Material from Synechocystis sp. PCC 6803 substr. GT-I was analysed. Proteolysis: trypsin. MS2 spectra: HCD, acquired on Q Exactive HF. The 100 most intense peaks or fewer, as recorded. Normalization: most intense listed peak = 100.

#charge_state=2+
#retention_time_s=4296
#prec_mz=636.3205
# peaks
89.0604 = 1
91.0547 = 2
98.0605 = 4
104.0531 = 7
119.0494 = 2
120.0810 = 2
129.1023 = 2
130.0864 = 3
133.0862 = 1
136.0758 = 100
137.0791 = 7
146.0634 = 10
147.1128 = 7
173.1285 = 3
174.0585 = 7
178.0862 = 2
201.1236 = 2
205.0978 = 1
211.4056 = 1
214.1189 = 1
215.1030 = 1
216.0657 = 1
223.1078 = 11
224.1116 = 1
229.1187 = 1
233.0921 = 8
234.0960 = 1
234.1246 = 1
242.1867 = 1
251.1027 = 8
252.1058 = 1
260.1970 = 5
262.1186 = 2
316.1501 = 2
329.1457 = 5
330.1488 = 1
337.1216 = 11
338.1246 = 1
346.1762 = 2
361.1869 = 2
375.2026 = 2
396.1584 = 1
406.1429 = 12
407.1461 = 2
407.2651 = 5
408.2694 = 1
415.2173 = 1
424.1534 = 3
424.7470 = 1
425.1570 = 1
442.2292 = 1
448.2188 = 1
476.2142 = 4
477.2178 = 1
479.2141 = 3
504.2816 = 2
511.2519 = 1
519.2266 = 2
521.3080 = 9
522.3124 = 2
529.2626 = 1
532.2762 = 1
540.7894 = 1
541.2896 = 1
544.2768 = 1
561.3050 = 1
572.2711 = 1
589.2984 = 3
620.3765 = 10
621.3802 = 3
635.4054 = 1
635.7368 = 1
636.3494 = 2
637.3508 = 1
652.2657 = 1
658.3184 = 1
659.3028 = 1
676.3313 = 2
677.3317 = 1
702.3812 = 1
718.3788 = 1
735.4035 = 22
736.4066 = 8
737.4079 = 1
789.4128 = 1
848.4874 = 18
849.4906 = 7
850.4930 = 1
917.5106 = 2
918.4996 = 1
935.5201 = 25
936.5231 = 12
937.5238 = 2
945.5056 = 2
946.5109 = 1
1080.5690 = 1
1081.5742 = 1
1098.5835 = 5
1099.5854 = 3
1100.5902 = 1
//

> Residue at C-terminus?
Residue: lysine (K).

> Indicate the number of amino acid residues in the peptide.
Its length is 10 residues.

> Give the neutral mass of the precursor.
The m/z less the proton mass (1.00728), all multiplied by 2, is 1270.626 Da.

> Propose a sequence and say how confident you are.
  [Acetyl]-MYSLDVNFLK | very high

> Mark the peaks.
147.1128 -> y1 | 260.1970 -> y2 | 407.2651 -> y3 | 521.3080 -> y4 | 620.3765 -> y5 | 735.4035 -> y6 | 848.4874 -> y7 | 424.7470 -> y7^2 | 935.5201 -> y8 | 1098.5835 -> y9 | 174.0585 -> b1 | 337.1216 -> b2 | 424.1534 -> b3 | 652.2657 -> b5 | 129.1023 -> y1-H2O | 130.0864 -> y1-NH3 | 242.1867 -> y2-H2O | 504.2816 -> y4-NH3 | 718.3788 -> y6-NH3 | 917.5106 -> y8-H2O | 918.4996 -> y8-NH3 | 1080.5690 -> y9-H2O | 540.7894 -> y9-H2O^2 | 406.1429 -> b3-H2O | 519.2266 -> b4-H2O | 146.0634 -> a1 | 396.1584 -> a3 | 173.1285 -> int. SL-CO | 201.1236 -> int. SL | 214.1189 -> int. VN | 215.1030 -> int. DV | 223.1078 -> int. YS-CO | 229.1187 -> int. LD | 233.0921 -> int. YS-H2O | 234.1246 -> int. NF-CO | 251.1027 -> int. YS | 262.1186 -> int. NF | 316.1501 -> int. SLD | 329.1457 -> int. DVN | 361.1869 -> int. VNF | 375.2026 -> int. NFL | 415.2173 -> int. SLDV | 442.2292 -> int. LDVN | 476.2142 -> int. DVNF | 479.2141 -> int. YSLD | 104.0531 -> M immonium | 120.0810 -> F immonium | 136.0758 -> Y immonium | 137.0791 -> Y immonium isotope | 224.1116 -> int. YS-CO isotope | 234.0960 -> int. YS-H2O isotope | 252.1058 -> int. YS isotope | 330.1488 -> int. DVN isotope | 338.1246 -> b2 isotope | 407.1461 -> b3-H2O isotope | 408.2694 -> y3 isotope | 425.1570 -> b3 isotope | 477.2178 -> int. DVNF isotope | 522.3124 -> y4 isotope | 541.2896 -> y9-H2O^2 isotope | 621.3802 -> y5 isotope | 736.4066 -> y6 isotope | 737.4079 -> y6 2nd isotope | 849.4906 -> y7 isotope | 850.4930 -> y7 2nd isotope | 936.5231 -> y8 isotope | 937.5238 -> y8 2nd isotope | 1081.5742 -> y9-H2O isotope | 1099.5854 -> y9 isotope | 1100.5902 -> y9 2nd isotope